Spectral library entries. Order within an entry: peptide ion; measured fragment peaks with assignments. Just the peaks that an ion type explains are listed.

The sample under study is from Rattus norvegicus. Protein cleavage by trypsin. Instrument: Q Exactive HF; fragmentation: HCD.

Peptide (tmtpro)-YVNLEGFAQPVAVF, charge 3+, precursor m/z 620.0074
120.081|100 imm(F)
136.076|5 imm(Y)
143.118|10 internal VA-CO
166.086|26 y1
169.134|29 internal PV-CO
171.113|6 internal VA
177.102|9 internal GF-CO
187.072|2 internal EG
197.129|21 internal PV
200.103|7 internal AQ
205.097|7 internal GF
214.118|3 internal VN
219.113|2 internal FA
243.134|4 internal LE
265.155|7 y2
268.165|24 internal PVA
276.134|4 internal GFA
300.155|3 internal LEG
305.214|9 intact tag
325.187|4 internal QPV
367.234|3 internal PVAV
440.283|9 a1
468.278|46 b1
539.351|3 a2
567.346|27 b2
653.395|5 a3
663.382|3 b3-H2O
681.389|69 b3
766.479|3 a4
794.473|15 b4
923.516|9 b5
963.510|4 b6-NH3
980.537|21 b6
1127.607|3 b7
Match probability: 99%

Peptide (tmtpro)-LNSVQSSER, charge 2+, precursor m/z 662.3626
158.092|24 y1-NH3
175.119|100 y1
287.135|6 y2-NH3
301.150|8 internal NSV
304.161|7 y2
305.214|19 intact tag
315.166|7 internal SVQ
374.167|6 y3-NH3
390.303|13 a1
391.193|8 y3
418.298|19 b1
478.225|11 y4
532.342|15 b2
589.257|8 y5-NH3
591.378|6 a3
601.363|10 b3-H2O
606.284|7 y5
619.373|31 b3
690.446|7 a4
705.351|8 y6
718.442|15 b4
792.384|11 y7
846.500|6 b5
889.399|7 y8-NH3
906.427|16 y8
Match probability: 99%

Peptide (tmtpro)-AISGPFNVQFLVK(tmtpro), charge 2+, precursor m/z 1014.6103
120.081|14 imm(F)
155.082|4 internal GP
217.134|6 internal PF-CO
228.134|5 internal VQ
245.129|5 internal PF
276.134|6 internal QF
305.214|48 intact tag
348.256|32 a1
359.171|18 internal PFN
361.187|5 internal FNV
376.251|100 b1
416.192|7 internal GPFN
451.319|85 y1
458.239|8 internal PFNV
461.340|14 a2
489.335|53 b2
548.373|5 a3
550.388|26 y2
558.356|4 b3-H2O
576.367|31 b3
586.298|4 internal PFNVQ
633.389|38 b4
663.472|17 y3
810.540|16 y4
849.514|10 a6
877.508|11 b6
921.571|6 y5-NH3
938.596|5 y5
963.557|5 a7
991.553|28 b7
1090.622|14 b8
1218.675|6 b9
1365.745|5 b10
Match probability: 99%

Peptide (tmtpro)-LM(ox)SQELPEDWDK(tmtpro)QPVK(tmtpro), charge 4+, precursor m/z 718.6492
159.092|17 imm(W)
305.214|41 intact tag
342.129|17 internal PED
390.303|14 a1
418.298|61 b1
451.320|100 y1
501.335|8 b2-CH4SO
550.388|12 y2
565.334|32 b2
604.404|6 y5^2
647.441|52 y3
652.366|10 b3
716.428|6 b4-CH4SO
780.424|10 b4
845.468|18 b5-CH4SO
909.466|30 b5
1022.551|6 b6
Match probability: 99%